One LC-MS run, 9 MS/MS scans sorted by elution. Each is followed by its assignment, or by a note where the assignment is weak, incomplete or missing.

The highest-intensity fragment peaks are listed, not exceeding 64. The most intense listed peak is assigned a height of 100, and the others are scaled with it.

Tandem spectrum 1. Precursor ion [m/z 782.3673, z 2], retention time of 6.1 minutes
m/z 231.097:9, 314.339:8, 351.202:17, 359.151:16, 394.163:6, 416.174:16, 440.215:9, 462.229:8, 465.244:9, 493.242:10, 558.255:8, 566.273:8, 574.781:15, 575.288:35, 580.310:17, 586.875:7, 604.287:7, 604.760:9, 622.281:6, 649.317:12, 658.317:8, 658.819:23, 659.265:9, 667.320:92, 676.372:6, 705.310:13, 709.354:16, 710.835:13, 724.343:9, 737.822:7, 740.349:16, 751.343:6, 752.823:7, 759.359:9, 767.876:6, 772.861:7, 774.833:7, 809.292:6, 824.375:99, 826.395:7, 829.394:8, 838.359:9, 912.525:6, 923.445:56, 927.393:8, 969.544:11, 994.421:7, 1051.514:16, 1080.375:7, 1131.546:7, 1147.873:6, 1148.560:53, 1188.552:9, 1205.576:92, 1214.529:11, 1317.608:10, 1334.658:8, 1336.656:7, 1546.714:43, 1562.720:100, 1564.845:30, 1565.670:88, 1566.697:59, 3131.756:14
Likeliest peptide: unknown

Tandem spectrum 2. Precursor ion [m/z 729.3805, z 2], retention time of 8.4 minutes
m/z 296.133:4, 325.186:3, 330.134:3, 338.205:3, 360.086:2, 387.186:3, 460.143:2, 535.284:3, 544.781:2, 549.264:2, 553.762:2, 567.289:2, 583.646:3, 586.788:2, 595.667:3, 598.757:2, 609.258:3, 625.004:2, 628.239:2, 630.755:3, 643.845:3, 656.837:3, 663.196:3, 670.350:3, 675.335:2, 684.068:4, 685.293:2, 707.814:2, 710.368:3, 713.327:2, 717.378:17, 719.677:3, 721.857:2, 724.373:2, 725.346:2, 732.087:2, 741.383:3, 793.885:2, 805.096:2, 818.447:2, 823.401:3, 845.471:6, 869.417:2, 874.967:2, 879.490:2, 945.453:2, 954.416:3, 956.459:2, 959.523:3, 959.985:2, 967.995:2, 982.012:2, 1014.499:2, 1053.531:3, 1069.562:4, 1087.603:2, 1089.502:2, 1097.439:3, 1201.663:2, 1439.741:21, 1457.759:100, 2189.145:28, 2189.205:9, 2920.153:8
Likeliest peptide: EQLQNKPSDLGTK
Posterior probability: 70%
Not ruled out: other (confidence 30%)
Annotated peaks: [(717.378, "y7"), (845.471, "y8"), (959.523, "y9"), (741.383, "b6"), (1069.562, "y10-H2O"), (535.284, "y10-H2O(2+)"), (724.373, "b6-NH3"), (1457.759, "precursor")]

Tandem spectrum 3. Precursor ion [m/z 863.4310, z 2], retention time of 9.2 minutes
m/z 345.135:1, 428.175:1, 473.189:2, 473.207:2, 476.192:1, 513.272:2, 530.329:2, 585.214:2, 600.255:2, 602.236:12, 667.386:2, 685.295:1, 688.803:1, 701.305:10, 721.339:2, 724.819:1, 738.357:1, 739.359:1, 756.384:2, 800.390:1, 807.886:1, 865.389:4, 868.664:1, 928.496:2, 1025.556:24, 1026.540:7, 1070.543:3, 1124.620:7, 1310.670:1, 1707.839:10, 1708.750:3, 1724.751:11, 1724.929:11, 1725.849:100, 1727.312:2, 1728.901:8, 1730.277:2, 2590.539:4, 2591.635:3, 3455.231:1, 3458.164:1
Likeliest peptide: [Carbamidomethyl]-ASEAGEVPFNHEILR
Posterior probability: 65%
Not ruled out: ASE[Carbamidomethyl]AGEVPFNHEILR (confidence 5%); other (confidence 30%)
Annotated peaks under the best match: [(530.329, "y4"), (667.386, "y5"), (928.496, "y7"), (1025.556, "y8"), (513.272, "y8(2+)"), (1124.620, "y9"), (1310.670, "y11"), (345.135, "b3"), (473.207, "b5"), (602.236, "b6"), (701.305, "b7"), (1725.849, "precursor"), (738.357, "int(PFNHEI)")]

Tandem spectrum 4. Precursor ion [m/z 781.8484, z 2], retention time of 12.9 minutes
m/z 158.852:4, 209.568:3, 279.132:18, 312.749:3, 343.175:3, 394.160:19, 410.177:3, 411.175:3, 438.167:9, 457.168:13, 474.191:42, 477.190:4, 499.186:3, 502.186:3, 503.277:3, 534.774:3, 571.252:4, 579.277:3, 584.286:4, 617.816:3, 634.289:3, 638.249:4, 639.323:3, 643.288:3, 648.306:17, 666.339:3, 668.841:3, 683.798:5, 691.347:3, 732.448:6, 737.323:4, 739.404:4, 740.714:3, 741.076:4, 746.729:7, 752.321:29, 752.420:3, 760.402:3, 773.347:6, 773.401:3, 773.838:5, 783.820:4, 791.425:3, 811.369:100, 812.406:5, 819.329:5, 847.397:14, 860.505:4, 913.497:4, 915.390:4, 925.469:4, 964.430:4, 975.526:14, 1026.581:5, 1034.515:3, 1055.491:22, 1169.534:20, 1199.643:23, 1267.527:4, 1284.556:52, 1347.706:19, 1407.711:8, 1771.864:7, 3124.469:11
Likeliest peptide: DAGH[Carbamidomethyl]PLYPFNDPY
Posterior probability: 35%
Not ruled out: [Carbamidomethyl]-DAGHPLYPFNDPY (confidence 20%); D[Carbamidomethyl]AGHPLYPFNDPY (confidence 10%); other (confidence 35%)
Annotated peaks under the best match: [(279.132, "y2"), (394.160, "y3"), (752.321, "y6"), (915.390, "y7"), (438.167, "b4"), (648.306, "b6"), (811.369, "b7"), (1055.491, "b9"), (1169.534, "b10"), (1284.556, "b11"), (638.249, "y5-NH3"), (1267.527, "b11-NH3"), (410.177, "a4")]

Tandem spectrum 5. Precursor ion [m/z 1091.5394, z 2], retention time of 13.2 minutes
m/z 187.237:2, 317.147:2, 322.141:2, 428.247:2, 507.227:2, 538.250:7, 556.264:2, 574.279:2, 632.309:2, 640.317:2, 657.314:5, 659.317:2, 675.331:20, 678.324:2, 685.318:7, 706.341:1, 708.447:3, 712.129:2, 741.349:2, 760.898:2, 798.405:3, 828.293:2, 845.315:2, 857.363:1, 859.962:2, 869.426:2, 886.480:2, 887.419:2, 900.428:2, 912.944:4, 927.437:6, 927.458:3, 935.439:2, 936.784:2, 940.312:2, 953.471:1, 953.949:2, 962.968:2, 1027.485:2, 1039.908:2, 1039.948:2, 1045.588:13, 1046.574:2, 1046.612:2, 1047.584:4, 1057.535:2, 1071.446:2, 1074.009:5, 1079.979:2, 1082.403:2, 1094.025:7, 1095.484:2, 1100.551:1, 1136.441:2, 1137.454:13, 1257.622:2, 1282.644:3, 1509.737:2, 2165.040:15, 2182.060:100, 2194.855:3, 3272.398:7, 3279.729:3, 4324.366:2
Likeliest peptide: [Carbamidomethyl]-LSTSQTPQQQVELFDFEK
Posterior probability: 40%
Not ruled out: other (confidence 60%)
Annotated peaks: [(538.250, "y4"), (685.318, "y5"), (798.405, "y6"), (927.437, "y7"), (1282.644, "y10"), (962.968, "y16(2+)"), (574.279, "b5"), (675.331, "b6"), (900.428, "b8"), (953.949, "y16-H2O(2+)"), (556.264, "b5-H2O"), (657.314, "b6-H2O"), (2182.060, "precursor")]

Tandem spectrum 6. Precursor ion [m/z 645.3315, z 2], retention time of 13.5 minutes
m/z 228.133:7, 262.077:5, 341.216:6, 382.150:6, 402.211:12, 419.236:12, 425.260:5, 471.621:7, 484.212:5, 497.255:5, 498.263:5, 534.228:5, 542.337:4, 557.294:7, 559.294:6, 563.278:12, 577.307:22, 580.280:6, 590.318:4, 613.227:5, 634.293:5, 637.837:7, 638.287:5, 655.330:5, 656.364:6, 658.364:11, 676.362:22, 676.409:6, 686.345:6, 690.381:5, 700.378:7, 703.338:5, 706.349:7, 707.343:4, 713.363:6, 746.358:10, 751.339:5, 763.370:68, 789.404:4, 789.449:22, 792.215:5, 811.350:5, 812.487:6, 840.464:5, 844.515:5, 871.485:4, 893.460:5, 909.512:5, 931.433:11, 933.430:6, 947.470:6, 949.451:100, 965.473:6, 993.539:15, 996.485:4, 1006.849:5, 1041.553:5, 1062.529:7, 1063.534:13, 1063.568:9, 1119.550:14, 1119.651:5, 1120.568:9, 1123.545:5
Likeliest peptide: [Carbamidomethyl]-LGIWGEGTPFR
Posterior probability: 90%
Not ruled out: -
Matched intensity: 45%; Order not shown by the fragments: G7-T8, P9-R11
Annotated peaks: [(419.236, "y3"), (577.307, "y5"), (706.349, "y6"), (763.370, "y7"), (949.451, "y8"), (1062.529, "y9"), (1119.550, "y10"), (228.133, "b2"), (341.216, "b3"), (713.363, "b6"), (402.211, "y3-NH3"), (559.294, "y5-H2O"), (931.433, "y8-H2O")]

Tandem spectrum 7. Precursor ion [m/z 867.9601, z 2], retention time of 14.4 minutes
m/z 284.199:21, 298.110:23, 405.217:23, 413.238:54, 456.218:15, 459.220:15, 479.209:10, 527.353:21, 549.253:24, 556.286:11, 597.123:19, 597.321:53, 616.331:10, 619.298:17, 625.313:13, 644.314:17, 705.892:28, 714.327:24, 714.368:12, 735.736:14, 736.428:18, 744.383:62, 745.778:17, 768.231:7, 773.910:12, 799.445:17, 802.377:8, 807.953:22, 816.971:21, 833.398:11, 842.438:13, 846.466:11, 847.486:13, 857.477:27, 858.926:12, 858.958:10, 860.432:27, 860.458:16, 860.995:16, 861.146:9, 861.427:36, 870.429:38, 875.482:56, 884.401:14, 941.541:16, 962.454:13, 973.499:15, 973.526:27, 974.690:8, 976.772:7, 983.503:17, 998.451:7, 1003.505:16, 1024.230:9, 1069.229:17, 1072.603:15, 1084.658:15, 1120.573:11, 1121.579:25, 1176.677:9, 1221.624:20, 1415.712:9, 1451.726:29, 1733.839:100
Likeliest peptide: [Carbamidomethyl]-ILETTFIPTIEDTGK
Posterior probability: 70%
Not ruled out: other (confidence 30%)
Annotated peaks: [(549.253, "y5"), (860.432, "y8"), (973.526, "y9"), (1120.573, "y10"), (1221.624, "y11"), (1451.726, "y13"), (284.199, "b2"), (413.238, "b3"), (875.482, "b7"), (644.314, "y6-H2O"), (842.438, "y8-H2O"), (773.910, "y14-H2O(2+)"), (597.321, "b5-H2O"), (744.383, "b6-H2O"), (857.477, "b7-H2O"), (847.486, "a7"), (858.958, "precursor-H2O(2+)"), (479.209, "int(ETTF)")]

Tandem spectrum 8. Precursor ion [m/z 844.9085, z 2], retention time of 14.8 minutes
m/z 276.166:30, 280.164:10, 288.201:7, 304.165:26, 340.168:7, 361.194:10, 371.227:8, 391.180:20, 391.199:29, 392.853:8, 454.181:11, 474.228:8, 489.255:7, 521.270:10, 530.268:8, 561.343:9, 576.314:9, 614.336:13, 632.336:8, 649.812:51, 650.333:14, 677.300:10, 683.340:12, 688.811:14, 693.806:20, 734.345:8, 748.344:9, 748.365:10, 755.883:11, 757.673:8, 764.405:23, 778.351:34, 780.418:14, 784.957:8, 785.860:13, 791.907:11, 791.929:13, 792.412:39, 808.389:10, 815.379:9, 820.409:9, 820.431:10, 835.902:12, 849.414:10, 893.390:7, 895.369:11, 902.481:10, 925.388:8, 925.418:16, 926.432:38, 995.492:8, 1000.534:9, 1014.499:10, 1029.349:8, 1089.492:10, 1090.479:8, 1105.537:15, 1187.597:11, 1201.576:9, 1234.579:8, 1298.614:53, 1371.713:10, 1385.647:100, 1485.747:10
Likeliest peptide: [Carbamidomethyl]-FVSPIYFTDC[Carbamidomethyl]NLR
Posterior probability: 70%
Not ruled out: other (confidence 30%)
Annotated peaks: [(288.201, "y2"), (677.300, "y5"), (778.351, "y6"), (925.418, "y7"), (1201.576, "y9"), (1298.614, "y10"), (649.812, "y10(2+)"), (1385.647, "y11"), (304.165, "b2"), (391.199, "b3"), (764.405, "b6"), (734.345, "y12-NH3(2+)"), (276.166, "a2"), (835.902, "precursor-H2O(2+)")]

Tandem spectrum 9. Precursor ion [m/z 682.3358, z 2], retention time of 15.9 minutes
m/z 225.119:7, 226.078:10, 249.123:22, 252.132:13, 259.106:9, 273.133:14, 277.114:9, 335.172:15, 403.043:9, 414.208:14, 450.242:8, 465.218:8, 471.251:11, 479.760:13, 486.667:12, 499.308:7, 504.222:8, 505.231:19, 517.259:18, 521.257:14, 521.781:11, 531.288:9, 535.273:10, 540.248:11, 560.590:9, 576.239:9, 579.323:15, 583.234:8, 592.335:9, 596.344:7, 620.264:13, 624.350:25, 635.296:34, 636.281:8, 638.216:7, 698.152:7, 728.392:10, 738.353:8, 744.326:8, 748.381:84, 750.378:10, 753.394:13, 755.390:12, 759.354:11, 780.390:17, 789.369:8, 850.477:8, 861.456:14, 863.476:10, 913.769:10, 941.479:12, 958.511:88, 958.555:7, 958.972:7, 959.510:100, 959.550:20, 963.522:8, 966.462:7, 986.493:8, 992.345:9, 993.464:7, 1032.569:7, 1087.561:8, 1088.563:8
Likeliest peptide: EFEPLLNWM[Carbamidomethyl]K
Posterior probability: 70%
Not ruled out: other (confidence 30%)
Annotated peaks: [(335.172, "y2"), (521.257, "y3"), (635.296, "y4"), (748.381, "y5"), (861.456, "y6"), (958.511, "y7"), (479.760, "y7(2+)"), (1087.561, "y8"), (277.114, "b2"), (504.222, "y3-NH3"), (941.479, "y7-NH3"), (471.251, "y7-NH3(2+)"), (535.273, "y8-H2O(2+)"), (259.106, "b2-H2O"), (249.123, "a2"), (624.350, "int(PLLNW)"), (959.510, "y7+i"), (1088.563, "y8+i")]

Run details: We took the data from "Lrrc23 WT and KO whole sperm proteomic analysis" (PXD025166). The sample is from Mus musculus. Conditions of this sample: material: sperm; genotype: wild type; extract: urea lysate, trypsin digest. The protein sample was treated with trypsin for digestion. For these measurements the instrument was timsTOF Pro.